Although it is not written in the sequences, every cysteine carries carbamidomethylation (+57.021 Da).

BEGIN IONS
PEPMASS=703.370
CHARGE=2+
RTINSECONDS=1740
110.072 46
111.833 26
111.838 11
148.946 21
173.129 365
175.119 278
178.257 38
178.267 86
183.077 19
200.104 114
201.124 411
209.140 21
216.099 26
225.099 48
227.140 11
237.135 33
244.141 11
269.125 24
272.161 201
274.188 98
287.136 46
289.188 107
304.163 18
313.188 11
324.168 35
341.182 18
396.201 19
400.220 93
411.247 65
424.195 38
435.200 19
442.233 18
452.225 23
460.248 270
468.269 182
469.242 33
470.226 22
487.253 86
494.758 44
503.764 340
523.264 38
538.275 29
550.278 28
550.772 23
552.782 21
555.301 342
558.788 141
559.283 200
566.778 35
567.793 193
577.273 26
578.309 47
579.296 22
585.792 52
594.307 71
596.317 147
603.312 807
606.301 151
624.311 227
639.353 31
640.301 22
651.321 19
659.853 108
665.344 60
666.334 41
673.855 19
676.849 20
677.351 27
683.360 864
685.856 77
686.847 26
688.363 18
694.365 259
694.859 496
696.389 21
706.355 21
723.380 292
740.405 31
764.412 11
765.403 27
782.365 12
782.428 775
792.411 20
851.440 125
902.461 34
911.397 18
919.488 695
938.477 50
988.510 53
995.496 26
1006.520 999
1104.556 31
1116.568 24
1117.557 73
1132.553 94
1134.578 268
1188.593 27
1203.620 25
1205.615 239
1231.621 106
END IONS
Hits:
* SLAQSHVQSGHVR	firm
Molecular formula: C58H96N22O19
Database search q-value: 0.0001
Protein: Heat shock protein (Ribosome-associated) (RHE_CH04023, Q2K319)
Protein positions: 29-41
Ion assignments: 175.119 y1, 274.188 y2, 411.247 y3, 468.269 y4, 555.301 y5, 683.360 y6, 782.428 y7, 919.488 y8, 460.248 y8++, 1006.520 y9, 503.764 y9++, 1134.578 y10, 567.793 y10++, 1205.615 y11, 603.312 y11++, 659.853 y12++, 201.124 b2, 272.161 b3, 400.220 b4, 487.253 b5, 624.311 b6, 723.380 b7, 851.440 b8, 938.477 b9, 995.496 b10, 1132.553 b11, 566.778 b11++, 1231.621 b12, 538.275 y5-NH3, 665.344 y6-H2O, 666.334 y6-NH3, 764.412 y7-H2O, 765.403 y7-NH3, 902.461 y8-NH3, 988.510 y9-H2O, 494.758 y9-H2O++, 1116.568 y10-H2O, 1117.557 y10-NH3, 558.788 y10-H2O++, 559.283 y10-NH3++, 1188.593 y11-NH3, 594.307 y11-H2O++, 469.242 b5-H2O, 470.226 b5-NH3, 606.301 b6-H2O, 706.355 b7-NH3, 173.129 a2, 596.317 a6, 1104.556 a11, 1203.620 a12, 694.365 p-H2O++, 694.859 p-NH3++, 200.104 internal-AQ, 209.140 internal-HV-CO, 216.099 internal-QS, 225.099 internal-SH, 237.135 internal-HV, 269.125 internal-AQS-H2O, 287.136 internal-AQS, 313.188 internal-LAQ, 324.168 internal-SHV, 424.195 internal-AQSH, 452.225 internal-QSHV, 110.072 Imm-H

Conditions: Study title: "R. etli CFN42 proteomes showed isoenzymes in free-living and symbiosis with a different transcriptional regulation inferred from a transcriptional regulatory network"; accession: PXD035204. Sample origin: Rhizobium etli CFN 42. Enzyme used for proteolysis: trypsin. The mass spectrometer used was LTQ, with HCD as the fragmentation method.